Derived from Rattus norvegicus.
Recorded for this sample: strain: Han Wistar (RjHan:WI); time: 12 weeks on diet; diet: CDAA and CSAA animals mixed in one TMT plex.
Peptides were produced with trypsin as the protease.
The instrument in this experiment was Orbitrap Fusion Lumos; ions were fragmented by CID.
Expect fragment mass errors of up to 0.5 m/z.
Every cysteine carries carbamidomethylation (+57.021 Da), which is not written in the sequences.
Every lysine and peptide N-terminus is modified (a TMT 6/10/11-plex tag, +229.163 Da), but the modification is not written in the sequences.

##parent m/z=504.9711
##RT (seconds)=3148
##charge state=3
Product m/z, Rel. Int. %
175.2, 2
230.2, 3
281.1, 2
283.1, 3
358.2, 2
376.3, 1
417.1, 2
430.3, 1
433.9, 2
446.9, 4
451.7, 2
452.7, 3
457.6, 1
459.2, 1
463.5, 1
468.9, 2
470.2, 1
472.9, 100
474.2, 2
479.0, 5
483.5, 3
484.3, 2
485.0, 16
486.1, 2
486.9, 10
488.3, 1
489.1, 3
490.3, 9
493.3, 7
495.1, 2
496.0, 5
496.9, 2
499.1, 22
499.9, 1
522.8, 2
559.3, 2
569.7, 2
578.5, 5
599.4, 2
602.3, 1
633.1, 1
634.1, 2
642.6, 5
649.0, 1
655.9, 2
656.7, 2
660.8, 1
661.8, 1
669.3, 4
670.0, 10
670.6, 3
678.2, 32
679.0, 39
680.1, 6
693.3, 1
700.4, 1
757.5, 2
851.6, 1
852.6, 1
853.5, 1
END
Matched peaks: [(358.2, "b1"), (499.1, "parent-H2O^3+"), (578.5, "y8^2+"), (670.0, "b8^2+")]
Candidate peptides:
  QQLTGHSKR [90%]
Mods: only the fixed ones; Elemental formula: C59[13C]8H115N19[15N]2O18; Mass error: -1.5 ppm; Backbone bonds with an ion: 2 of 8; Measured neutral mass: 1511.891 Da